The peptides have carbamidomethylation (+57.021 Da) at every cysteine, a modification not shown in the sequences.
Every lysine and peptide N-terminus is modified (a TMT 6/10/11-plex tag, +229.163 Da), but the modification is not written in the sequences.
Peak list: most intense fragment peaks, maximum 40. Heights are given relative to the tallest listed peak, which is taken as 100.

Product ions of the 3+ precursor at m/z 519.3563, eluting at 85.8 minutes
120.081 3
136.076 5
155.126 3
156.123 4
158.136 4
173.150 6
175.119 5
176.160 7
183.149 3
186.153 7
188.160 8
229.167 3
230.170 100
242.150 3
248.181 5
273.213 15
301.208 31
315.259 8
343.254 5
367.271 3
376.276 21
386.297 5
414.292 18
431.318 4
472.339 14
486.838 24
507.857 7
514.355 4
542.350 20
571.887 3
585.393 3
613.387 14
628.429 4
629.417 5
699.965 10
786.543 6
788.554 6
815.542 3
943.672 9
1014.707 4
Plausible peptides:
  ALQAPLKK (confidence 0.99)
Chemical formula: C64[13C]12H133N14[15N]3O16; Calculated mass: 1555.0430 Da; Cleavages seen: 6 of 7; Protein: Chaperonin GroEL, chloroplastic (groEL, Q4G3D5); Protein positions: 448-455; Measured neutral mass: 1555.047 Da; Order not fixed by the main ion series: P5-L6
Peaks accounted for:
230.170	intact tag
242.150	internal LQ
273.213	a(1)+
301.208	b(1)+
367.271	y(2)++
376.276	y(1)+
386.297	a(2)+
414.292	b(2)+
472.339	y(4)++
507.857	y(5)++
514.355	a(3)+
542.350	b(3)+
571.887	y(6)++
585.393	a(4)+
613.387	b(4)+
628.429	y(7)++
943.672	y(4)+
1014.707	y(5)+

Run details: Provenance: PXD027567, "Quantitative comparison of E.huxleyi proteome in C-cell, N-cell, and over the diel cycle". The sample under study is from Emiliania huxleyi. enzyme=trypsin. Spectra were acquired by HCD fragmentation; the instrument was Q Exactive HF.